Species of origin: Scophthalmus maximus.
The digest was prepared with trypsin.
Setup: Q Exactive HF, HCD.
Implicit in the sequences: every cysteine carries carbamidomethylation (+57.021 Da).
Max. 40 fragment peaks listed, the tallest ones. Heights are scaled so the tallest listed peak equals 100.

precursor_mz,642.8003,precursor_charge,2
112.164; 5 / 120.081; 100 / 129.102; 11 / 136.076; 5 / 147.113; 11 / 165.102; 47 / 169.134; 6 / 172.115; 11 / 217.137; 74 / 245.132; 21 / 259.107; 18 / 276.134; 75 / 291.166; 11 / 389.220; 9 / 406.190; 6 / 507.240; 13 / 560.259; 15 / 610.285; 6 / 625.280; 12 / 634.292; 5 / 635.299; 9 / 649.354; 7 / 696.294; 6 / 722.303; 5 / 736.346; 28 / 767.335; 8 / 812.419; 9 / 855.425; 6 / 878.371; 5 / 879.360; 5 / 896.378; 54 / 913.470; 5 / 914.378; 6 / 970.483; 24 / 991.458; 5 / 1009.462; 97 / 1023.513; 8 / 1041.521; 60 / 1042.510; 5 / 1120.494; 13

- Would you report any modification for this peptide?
  No.

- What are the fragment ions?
  147.113 (y1), 291.166 (y3), 406.190 (y4), 507.240 (y5), 635.299 (y6), 736.346 (y7), 896.378 (y8), 1009.462 (y9), 276.134 (b2), 389.220 (b3), 129.102 (y1-H2O), 878.371 (y8-H2O), 991.458 (y9-H2O), 560.259 (y10-H2O++), 259.107 (b2-NH3), 120.081 (imm F)

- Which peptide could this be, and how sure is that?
  FQLCTQTDGSK (confident)

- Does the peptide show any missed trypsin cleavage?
  No missed cleavages.

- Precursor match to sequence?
  The m/z calculates to 642.7981, so the error is +3.5 ppm.

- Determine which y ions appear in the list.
  y1, y3, y4, y5, y6, y7, y8 and y9.